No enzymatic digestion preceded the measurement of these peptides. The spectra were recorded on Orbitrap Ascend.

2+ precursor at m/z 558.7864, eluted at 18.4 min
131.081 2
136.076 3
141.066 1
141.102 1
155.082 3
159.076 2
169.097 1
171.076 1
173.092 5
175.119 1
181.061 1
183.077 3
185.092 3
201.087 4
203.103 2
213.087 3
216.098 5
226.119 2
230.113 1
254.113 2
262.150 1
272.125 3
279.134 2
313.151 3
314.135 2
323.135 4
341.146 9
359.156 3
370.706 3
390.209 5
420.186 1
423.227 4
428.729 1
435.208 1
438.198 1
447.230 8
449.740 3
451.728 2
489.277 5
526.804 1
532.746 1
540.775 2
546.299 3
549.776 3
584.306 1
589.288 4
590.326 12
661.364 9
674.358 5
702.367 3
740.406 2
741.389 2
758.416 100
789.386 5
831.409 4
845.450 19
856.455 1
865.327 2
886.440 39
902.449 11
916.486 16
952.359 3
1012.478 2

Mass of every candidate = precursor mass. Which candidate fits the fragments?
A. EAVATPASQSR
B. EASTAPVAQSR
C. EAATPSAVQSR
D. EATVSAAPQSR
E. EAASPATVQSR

E - EAASPATVQSR. Matched b and y ion counts: 5 for A, 5 for B, 9 for C, 5 for D and 13 for E.

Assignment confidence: very high
Annotated peaks: int AS-CO = 131.081; int AS-H2O = 141.066; int PA-CO = 141.102; int AS = 159.076; int PA = 169.097; a2 = 173.092; y1 = 175.119; b2-H2O = 183.077; int SP = 185.092; b2 = 201.087; int AAS = 230.113; b3-H2O = 254.113; y2 = 262.150; b3 = 272.125; b4-H2O = 341.146; b4 = 359.156; y7-H2O 2+ = 370.706; y3 = 390.209; y8 2+ = 423.227; b5-H2O = 438.198; y9-H2O 2+ = 449.740; y4 = 489.277; parent-H2O 2+ = 549.776; int PATVQS = 584.306; y5 = 590.326; y6 = 661.364; y7-H2O = 740.406; y7-NH3 = 741.389; y7 = 758.416; y8 = 845.450; y9 = 916.486
Probably co-isolated: SQAEIYHNR [z=2] - b2 = 216.098; y4 = 589.288; y5 = 702.367; y6 = 831.409; y7 = 902.449